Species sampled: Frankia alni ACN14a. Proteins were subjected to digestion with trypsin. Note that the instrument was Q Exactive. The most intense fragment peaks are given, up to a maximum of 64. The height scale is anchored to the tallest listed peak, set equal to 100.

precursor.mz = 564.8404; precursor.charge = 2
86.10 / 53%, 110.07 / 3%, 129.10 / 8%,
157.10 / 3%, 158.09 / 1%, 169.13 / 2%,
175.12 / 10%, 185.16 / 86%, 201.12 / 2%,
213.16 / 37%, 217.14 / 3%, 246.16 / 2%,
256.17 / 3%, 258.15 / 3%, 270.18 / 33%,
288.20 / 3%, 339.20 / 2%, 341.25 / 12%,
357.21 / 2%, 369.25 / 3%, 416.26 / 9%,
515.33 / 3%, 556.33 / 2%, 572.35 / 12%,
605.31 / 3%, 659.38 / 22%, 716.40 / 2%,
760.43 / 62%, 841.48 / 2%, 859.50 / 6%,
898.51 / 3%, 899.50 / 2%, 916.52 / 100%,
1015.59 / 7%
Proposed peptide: IVGVTSGVGLAR
Confidence in the match: confident
Mods: none
Formula: C49H89N15O15
Explained intensity: 96%
Neutral mass: 1127.666 Da
Stretches of unproven order: G9-L10
Identified fragments: y(10) = 916.52, a(2) = 185.16, y(8) = 760.43, immonium L/I = 86.10, b(2) = 213.16, b(3) = 270.18, y(7) = 659.38, y(6) = 572.35, a(4) = 341.25, y(1) = 175.12, y(4) = 416.26, int VG-CO = 129.10, y(11) = 1015.59, y(9) = 859.50, int VG = 157.10, int VGV = 256.17, int GVT = 258.15, y(5) = 515.33, y(10)-H2O = 898.51, b(4) = 369.25, int VGVT = 357.21, y(2) = 246.16, prec-NH3²⁺ = 556.33, int VT = 201.12, y(1)-NH3 = 158.09